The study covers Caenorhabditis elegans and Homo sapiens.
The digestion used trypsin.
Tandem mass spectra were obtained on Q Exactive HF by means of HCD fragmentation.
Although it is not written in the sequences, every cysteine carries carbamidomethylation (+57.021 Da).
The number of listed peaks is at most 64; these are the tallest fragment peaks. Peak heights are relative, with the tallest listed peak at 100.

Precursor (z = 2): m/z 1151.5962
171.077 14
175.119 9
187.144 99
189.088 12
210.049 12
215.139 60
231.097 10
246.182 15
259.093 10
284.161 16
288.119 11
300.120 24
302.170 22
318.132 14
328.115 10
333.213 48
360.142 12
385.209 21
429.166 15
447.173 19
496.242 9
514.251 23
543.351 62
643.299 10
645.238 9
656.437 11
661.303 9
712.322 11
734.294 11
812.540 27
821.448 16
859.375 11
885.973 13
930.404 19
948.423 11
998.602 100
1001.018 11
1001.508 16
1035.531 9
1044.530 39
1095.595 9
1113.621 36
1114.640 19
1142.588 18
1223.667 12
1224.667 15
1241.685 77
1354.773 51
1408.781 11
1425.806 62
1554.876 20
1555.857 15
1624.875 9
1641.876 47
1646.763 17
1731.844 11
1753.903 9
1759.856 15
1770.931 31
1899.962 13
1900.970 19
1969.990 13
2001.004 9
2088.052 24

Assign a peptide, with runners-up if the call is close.
TISTEESEAIQDGERLPLSVK
Assignment confidence: 0.99

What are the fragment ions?
y2 +VK: 246.182
y3 +S: 333.213
y5 +PL: 543.351
y6 +L: 656.437
y7 +R: 812.540
y9 +GE: 998.602
y10 +D: 1113.621
y11 +Q: 1241.685
y12 +I: 1354.773
y13 +A: 1425.806
y14 +E: 1554.876
y15 +S: 1641.876
y15++: 821.448
y16 +E: 1770.931
y16++: 885.973
y17 +E: 1899.962
y18 +T: 2001.004
y18++: 1001.018
y19 +S: 2088.052
y19++: 1044.530
b2 +TI: 215.139
b3 +S: 302.170
b6 +TEE: 661.303
b9 +SEA: 948.423
b15: 1646.763
b16 +L: 1759.856
b18 +PL: 1969.990
y10-H2O: 1095.595
y11-H2O: 1223.667
y11-NH3: 1224.667
y13-NH3: 1408.781
y15-NH3: 1624.875
y16-NH3: 1753.903
y19-H2O++: 1035.531
b3-H2O: 284.161
b4-H2O: 385.209
b5-H2O: 514.251
b6-H2O: 643.299
b8-H2O: 859.375
b9-H2O: 930.404
a2: 187.144
a16: 1731.844
precursor-H2O++: 1142.588
internal ST-H2O: 171.077
internal ST: 189.088
internal TE: 231.097
internal EE: 259.093
internal SEA: 288.119
internal STE-H2O: 300.120
internal STE: 318.132
internal TEE: 360.142
internal STEE: 447.173
y17 isotope: 1900.970

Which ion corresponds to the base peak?
Assignment for m/z 998.602: y9, i.e. the last 9 residues (GERLPLSVK), charge 1+.